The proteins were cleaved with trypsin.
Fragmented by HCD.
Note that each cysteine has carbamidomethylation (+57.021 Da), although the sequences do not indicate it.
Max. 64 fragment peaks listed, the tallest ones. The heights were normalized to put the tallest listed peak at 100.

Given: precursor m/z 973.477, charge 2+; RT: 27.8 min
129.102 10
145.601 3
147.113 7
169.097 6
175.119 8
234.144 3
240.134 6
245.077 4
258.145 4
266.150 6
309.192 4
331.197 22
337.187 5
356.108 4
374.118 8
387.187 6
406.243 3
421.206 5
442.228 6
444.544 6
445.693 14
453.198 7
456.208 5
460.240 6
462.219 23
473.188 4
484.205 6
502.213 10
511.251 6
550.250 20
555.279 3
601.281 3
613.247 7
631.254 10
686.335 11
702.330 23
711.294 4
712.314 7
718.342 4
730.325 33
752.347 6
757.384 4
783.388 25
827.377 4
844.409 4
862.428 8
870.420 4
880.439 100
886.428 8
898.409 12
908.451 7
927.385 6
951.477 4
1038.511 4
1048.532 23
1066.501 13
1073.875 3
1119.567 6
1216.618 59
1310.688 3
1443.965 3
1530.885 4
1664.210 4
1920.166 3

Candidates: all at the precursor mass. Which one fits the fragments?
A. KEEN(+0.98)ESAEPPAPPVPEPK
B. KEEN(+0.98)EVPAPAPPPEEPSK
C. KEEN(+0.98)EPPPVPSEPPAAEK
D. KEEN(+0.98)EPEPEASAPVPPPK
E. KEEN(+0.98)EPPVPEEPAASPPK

B

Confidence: 0.99
Labelled peaks:
y1	147.113
y2	234.144
y3	331.197
y4	460.240
y6	686.335
y7	783.388
y8	880.439
y9	951.477
y10	1048.532
y11	1119.567
y12	1216.618
b2	258.145
b3	387.187
b4	502.213
b5	631.254
b6	730.325
b7	827.377
b8	898.409
b10	1066.501
y1-H2O	129.102
y4-H2O	442.228
y8-H2O	862.428
b2-H2O	240.134
b4-H2O	484.205
b5-H2O	613.247
b6-H2O	712.314
a6	702.330
a8	870.420
a10	1038.511
internal PA	169.097
internal EN(+0.98)	245.077
internal PAP	266.150
internal PAPA	337.187
internal EEN(+0.98)-H2O	356.108
internal EEN(+0.98)	374.118
internal PPPE	421.206
internal PPEE	453.198
internal EN(+0.98)EV	473.188
internal PPPEE	550.250